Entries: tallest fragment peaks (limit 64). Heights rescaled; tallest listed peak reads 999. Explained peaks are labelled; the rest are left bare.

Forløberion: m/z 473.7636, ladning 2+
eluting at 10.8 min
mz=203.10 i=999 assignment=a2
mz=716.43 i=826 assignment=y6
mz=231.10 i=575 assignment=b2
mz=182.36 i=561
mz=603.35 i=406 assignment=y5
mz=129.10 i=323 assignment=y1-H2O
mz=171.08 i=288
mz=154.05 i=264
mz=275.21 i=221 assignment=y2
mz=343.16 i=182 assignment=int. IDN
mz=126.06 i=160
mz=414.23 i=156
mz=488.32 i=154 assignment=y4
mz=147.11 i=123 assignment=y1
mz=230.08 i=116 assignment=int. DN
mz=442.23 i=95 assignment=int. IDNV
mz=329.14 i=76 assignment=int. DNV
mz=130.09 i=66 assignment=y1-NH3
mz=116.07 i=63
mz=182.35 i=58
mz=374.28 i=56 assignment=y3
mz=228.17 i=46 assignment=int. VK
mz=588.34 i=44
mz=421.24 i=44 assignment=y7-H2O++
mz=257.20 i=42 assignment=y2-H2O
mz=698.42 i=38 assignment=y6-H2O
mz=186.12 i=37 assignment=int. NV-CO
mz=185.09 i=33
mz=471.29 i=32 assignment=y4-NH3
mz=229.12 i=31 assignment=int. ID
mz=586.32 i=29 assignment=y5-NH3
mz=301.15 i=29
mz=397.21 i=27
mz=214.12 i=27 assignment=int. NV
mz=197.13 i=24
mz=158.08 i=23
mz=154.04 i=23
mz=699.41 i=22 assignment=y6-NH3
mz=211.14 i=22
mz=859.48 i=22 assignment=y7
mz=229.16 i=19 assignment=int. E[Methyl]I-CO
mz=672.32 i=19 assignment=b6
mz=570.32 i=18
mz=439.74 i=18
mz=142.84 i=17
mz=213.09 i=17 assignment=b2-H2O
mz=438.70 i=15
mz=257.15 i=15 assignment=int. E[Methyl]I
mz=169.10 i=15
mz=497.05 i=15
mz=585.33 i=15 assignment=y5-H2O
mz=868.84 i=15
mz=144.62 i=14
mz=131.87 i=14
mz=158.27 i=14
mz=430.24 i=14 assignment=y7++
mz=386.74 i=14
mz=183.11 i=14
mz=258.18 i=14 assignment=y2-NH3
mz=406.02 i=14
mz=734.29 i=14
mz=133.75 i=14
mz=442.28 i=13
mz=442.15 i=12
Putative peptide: SE[Methyl]IDNVKK (very likely, 90%)
Molecular formula: C40H71N11O15; Share of listed intensity explained: 70%; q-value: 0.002; Order not shown by the fragments: none

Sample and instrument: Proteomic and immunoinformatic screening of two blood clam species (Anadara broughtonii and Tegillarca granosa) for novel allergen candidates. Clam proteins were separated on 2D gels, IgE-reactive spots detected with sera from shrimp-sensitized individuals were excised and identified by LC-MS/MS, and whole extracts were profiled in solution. Lyophilized clam soft tissue; 2D gel spots excised, Coomassie stained, in-gel trypsin digested, C18 StageTip desalted; nanoLC (EASY-nLC 1000, C18) coupled to Q Exactive HF MS/MS. In-solution S-Trap digests run on Orbitrap Exploris 240. Proteins were subjected to digestion with trypsin. Data were collected on Orbitrap Exploris 240.